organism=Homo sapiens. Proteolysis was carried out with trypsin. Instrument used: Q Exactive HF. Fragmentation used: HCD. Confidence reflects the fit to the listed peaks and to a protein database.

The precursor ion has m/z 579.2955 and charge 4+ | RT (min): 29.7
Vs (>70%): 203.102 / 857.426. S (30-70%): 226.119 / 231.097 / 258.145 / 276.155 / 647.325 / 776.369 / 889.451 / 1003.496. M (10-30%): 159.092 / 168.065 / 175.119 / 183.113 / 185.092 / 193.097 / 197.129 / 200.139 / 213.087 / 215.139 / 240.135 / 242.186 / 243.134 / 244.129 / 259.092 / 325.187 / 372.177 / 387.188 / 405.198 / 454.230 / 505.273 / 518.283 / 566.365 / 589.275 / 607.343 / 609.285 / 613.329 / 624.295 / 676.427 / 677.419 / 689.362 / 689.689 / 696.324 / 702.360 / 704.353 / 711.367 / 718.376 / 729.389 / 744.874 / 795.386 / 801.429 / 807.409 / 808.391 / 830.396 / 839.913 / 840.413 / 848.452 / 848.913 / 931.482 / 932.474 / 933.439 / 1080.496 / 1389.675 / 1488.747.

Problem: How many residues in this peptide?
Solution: 19 residues long.

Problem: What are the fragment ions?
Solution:
276.155: y2
405.198: y3
203.102: y3²⁺
518.283: y4
647.325: y5
776.369: y6
889.451: y7
1003.496: y8
1389.675: y11
1488.747: y12
744.874: y12²⁺
857.426: y14²⁺
231.097: b2
258.145: y2-H2O
387.188: y3-H2O
848.913: y14-NH3²⁺
213.087: b2-H2O
704.353: b12-H2O²⁺
215.139: int EL-CO
226.119: int PQ
242.186: int LK
243.134: int EL
259.092: int EE
325.187: int PQV
372.177: int EEL
454.230: int PQVE
711.367: int PQVEEK

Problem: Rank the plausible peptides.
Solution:
1. TEELKPQVEEKNLEELEEK, very strong

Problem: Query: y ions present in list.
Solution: y2, y3, y4, y5, y6, y7, y8, y11, y12 and y14.